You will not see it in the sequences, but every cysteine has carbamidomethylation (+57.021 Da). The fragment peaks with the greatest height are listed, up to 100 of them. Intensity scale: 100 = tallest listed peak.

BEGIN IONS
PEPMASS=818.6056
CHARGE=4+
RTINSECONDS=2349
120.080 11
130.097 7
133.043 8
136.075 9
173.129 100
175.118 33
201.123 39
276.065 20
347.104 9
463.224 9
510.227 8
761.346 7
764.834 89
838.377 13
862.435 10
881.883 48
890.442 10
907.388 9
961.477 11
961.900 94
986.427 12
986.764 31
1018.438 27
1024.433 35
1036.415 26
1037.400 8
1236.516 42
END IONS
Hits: {"TVDGDRFVACDICSFPVCRPCYEYER": "90%"}
Chemical formula: C139H207N39O45S4
Theoretical neutral mass: 3270.3991 Da
Precursor mass error: -1.8 ppm
Matched intensity: 84%
Cleavages seen: 9 of 25
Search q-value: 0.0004
Peak labels:
120.08	imm F
133.04	imm C(cam)
136.08	imm Y
173.13	a2
175.12	y1
201.12	b2
276.07	int(CD)
510.23	y11 3+
764.83	y11 2+
838.38	y12 2+
862.44	a8
881.88	y13 2+
890.44	b8
961.48	b9
961.90	y14 2+
1018.44	y15 2+
1024.43	y24 3+
1236.52	b11

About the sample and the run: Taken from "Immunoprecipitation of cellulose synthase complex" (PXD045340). Species: Arabidopsis thaliana. Proteins were subjected to digestion with trypsin. Measured on Q Exactive (HCD).